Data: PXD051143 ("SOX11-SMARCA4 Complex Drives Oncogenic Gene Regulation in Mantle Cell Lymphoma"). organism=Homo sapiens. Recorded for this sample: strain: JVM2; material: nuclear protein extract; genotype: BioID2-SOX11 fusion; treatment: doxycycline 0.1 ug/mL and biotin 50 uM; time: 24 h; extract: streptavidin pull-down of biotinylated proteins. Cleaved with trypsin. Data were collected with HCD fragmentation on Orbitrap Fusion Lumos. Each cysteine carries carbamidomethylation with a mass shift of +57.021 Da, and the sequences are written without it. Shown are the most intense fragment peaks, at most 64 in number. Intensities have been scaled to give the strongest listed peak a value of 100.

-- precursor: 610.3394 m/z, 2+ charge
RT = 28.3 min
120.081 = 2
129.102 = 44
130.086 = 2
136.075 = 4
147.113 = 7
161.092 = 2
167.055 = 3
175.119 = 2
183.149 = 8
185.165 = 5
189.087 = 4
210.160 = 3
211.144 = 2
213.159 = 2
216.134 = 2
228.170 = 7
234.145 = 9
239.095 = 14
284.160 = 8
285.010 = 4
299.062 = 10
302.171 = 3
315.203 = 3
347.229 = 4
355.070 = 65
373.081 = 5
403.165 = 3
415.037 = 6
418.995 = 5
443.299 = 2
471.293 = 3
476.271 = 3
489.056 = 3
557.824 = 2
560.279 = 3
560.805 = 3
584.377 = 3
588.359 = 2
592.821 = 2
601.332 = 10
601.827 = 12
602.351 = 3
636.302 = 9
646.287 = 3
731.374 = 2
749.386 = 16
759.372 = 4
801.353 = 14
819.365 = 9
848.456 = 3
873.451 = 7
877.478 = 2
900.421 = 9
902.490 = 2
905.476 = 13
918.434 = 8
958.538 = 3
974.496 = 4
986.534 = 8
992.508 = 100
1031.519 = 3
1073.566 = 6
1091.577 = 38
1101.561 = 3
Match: KVSEMEQLKK
P(correct): 0.90
PTMs: none
Formula: C52H94N14O17S
Precursor mass error: +0.0 ppm
Matched intensity: 45%
Backbone bonds with an ion: 4 of 9
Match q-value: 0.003
From protein: Centromere-associated protein E (CENPE, Q02224)
Position in protein: 1845-1854
Observed mass: 1218.664 Da
Order not fixed by the main ion series: E4-K9
Fragment matches:
- 129.102: y1-18
- 130.086: y1-17
- 147.113: y1
- 210.160: b2-18
- 211.144: b2-17
- 228.170: b2
- 315.203: b3
- 601.332: parent-18(2+)
- 601.827: parent-17(2+)
- 905.476: y7
- 974.496: y8-18
- 992.508: y8
- 1073.566: b9
- 1091.577: y9